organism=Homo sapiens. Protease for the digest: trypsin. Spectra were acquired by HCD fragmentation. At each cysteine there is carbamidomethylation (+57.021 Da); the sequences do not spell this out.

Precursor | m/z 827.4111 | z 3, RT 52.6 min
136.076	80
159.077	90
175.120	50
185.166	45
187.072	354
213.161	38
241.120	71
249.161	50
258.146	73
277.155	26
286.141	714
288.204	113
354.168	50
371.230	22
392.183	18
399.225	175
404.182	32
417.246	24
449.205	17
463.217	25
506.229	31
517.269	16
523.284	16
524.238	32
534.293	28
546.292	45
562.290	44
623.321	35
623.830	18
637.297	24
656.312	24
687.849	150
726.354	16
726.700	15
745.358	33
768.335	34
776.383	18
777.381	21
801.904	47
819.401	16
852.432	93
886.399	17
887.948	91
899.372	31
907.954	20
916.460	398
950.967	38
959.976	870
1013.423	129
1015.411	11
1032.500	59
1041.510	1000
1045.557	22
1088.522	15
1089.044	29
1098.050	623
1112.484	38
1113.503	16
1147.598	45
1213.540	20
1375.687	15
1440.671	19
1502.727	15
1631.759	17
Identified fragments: 136.076: imm(Y); 159.077: a2; 175.120: y1; 185.166: int VL-CO; 187.072: b2; 213.161: int VL; 249.161: int LY-CO; 258.146: a3; 277.155: int LY; 286.141: b3; 288.204: y2; 371.230: a4; 399.225: b4; 417.246: y3; 523.284: y8²⁺; 534.293: a5; 546.292: y4; 562.290: b5; 687.849: y11²⁺; 745.358: y12²⁺; 776.383: y6; 777.381: b8; 801.904: y13²⁺; 852.432: y14²⁺; 887.948: y15²⁺; 907.954: y16-NH3²⁺; 916.460: y16²⁺; 950.967: y17-H2O²⁺; 959.976: y17²⁺; 1032.500: b19²⁺; 1041.510: y18²⁺; 1088.522: b11-H2O; 1089.044: y19-H2O²⁺; 1098.050: y19²⁺
ID: DAVLYSGATLDEAERLTEEELR
Confidence: 0.99
Mods: none
Share of listed intensity explained: 86%
Bonds covered: 16 of 21
Taxon: Homo sapiens
Order taken from the database: D1-A2, E12-E14, R15-L16, T17-E18